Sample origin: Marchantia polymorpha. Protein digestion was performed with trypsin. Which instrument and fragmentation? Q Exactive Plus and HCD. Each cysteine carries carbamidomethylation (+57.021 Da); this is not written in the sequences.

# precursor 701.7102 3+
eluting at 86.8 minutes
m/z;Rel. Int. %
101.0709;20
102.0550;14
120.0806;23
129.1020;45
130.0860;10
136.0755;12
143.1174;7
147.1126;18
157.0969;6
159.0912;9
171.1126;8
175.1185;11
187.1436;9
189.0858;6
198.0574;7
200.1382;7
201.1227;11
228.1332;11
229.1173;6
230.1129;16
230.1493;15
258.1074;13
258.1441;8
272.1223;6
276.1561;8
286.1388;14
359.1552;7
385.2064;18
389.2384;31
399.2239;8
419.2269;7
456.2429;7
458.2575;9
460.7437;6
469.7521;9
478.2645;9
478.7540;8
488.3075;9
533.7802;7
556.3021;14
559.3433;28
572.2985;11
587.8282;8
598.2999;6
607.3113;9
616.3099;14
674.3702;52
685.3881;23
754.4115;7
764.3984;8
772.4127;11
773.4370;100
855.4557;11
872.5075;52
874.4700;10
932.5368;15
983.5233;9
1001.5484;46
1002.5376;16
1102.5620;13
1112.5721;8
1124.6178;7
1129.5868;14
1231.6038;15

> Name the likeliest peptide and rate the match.
- TKDLGGLSTTQEVVDAVLEK 99%

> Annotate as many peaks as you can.
147.1126 -> y1; 276.1561 -> y2; 389.2384 -> y3; 488.3075 -> y4; 559.3433 -> y5; 674.3702 -> y6; 773.4370 -> y7; 872.5075 -> y8; 1001.5484 -> y9; 230.1493 -> b2; 458.2575 -> b4; 258.1441 -> b5++; 572.2985 -> b6; 685.3881 -> b7; 772.4127 -> b8; 1102.5620 -> b11; 1231.6038 -> b12; 616.3099 -> b12++; 129.1020 -> y1-H2O; 130.0860 -> y1-NH3; 1112.5721 -> y10-NH3; 556.3021 -> y10-H2O++; 754.4115 -> b8-H2O; 855.4557 -> b9-H2O; 478.7540 -> b10-H2O++; 607.3113 -> b12-H2O++; 143.1174 -> internal LG-CO; 171.1126 -> internal LG; 189.0858 -> internal ST; 201.1227 -> internal LS; 228.1332 -> internal LGG; 229.1173 -> internal DL; 230.1129 -> internal TQ; 258.1074 -> internal QE; 286.1388 -> internal DLG; 359.1552 -> internal TQE; 385.2064 -> internal VVDA; 399.2239 -> internal DAVL; 456.2429 -> internal QEVV; 101.0709 -> immonium Q; 102.0550 -> immonium E

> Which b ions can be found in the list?
b2, b4, b5, b6, b7, b8, b11 and b12.